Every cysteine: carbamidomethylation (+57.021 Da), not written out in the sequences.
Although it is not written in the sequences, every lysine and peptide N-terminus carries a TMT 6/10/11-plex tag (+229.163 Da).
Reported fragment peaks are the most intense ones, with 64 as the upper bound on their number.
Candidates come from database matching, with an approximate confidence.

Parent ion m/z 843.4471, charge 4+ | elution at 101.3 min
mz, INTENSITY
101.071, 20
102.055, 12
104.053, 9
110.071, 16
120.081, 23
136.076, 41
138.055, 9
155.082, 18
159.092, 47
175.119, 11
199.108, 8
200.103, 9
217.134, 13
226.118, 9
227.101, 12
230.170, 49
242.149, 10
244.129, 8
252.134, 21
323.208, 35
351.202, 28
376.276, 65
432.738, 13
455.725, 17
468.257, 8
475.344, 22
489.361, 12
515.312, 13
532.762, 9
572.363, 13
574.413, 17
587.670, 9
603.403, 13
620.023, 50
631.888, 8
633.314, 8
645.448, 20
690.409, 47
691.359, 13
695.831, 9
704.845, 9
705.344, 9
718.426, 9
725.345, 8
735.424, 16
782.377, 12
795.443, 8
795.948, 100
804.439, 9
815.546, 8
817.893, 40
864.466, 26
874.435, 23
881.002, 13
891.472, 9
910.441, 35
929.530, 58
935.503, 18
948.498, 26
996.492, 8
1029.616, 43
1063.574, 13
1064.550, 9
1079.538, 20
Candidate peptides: {"ACPSHQPGISSGPELPFPPGVPTLDNIK": "90%"}
Monoisotopic mass: 3369.7797 Da | Precursor mass error: -6.0 ppm | Backbone bonds with an ion: 12 of 27 | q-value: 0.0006
Annotation:
101.071  imm. Q
102.055  imm. E
110.071  imm. H
120.081  imm. F
230.170  intact tag
252.134  internal-PPG
351.202  y4-NH3++
376.276  y1
455.725  b6++
489.361  y2
515.312  y7++
532.762  b8++
603.403  y3
690.409  y11++
704.845  b12++
705.344  b12++ 13C
718.426  y4
782.377  b5
817.893  b14++
874.435  b15++
910.441  b6
996.492  b17++
1029.616  y7

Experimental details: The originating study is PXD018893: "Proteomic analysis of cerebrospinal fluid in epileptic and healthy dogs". Origin (species): Canis lupus familiaris. Experimental condition: material: cerebrospinal fluid. The digest was prepared with trypsin. What were the spectra measured on? Q Exactive Plus.